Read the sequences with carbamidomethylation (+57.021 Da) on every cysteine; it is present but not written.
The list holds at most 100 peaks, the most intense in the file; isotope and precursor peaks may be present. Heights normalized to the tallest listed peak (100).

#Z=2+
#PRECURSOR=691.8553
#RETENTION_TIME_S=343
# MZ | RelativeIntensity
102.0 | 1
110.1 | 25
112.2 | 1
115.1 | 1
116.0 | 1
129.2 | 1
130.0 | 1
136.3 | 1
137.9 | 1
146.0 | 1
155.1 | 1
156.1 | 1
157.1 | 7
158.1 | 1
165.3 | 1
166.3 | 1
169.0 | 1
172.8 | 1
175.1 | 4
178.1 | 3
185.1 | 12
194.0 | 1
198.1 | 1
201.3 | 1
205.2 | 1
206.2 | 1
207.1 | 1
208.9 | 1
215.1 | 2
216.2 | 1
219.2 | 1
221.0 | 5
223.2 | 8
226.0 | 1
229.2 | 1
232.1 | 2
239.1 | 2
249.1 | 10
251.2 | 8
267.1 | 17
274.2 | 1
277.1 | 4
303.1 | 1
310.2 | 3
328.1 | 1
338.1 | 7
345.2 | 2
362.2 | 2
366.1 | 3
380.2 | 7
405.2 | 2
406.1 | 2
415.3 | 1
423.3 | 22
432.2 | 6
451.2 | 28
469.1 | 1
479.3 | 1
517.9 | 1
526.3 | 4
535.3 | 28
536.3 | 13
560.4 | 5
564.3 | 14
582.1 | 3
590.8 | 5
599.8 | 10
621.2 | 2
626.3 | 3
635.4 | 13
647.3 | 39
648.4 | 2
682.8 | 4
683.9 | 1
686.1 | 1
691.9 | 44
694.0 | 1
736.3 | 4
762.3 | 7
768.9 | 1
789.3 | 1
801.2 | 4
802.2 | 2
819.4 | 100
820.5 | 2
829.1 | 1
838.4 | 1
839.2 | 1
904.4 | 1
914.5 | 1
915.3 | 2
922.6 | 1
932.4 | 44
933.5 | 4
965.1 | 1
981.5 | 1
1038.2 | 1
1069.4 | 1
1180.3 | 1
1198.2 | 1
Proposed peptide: IAEHLGDSQSLGR (confidence 99%)
Monoisotopic mass: 1381.6950 Da
Error: +0.8 ppm
Intensity explained: 65%
Cleavages seen: 11 of 12
Measured neutral mass: 1381.696 Da
Peak labels:
imm H	110.1
y(1)	175.1
b(2)	185.1
y(2)	232.1
a(4)	423.3
y(4)	432.2
b(4)	451.2
y(10)-H2O++	526.3
y(10)++	535.3
y(5)	560.4
b(5)	564.3
y(11)-H2O++	590.8
y(11)++	599.8
b(6)	621.2
y(12)-H2O++	626.3
y(12)++	635.4
y(6)	647.3
y(6) isotope	648.4
p-H2O++	682.8
b(7)	736.3
y(7)	762.3
y(8)	819.4
y(8) isotope	820.5
y(9)	932.4

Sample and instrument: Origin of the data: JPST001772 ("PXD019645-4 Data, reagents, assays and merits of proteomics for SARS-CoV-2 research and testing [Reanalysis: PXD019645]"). Spectral libraries for DIA and PRM assays of viral proteins were also generated. Digestion was done with trypsin. Acquisition instrument: Orbitrap Fusion Lumos. Expect fragment mass errors of up to 0.5 m/z.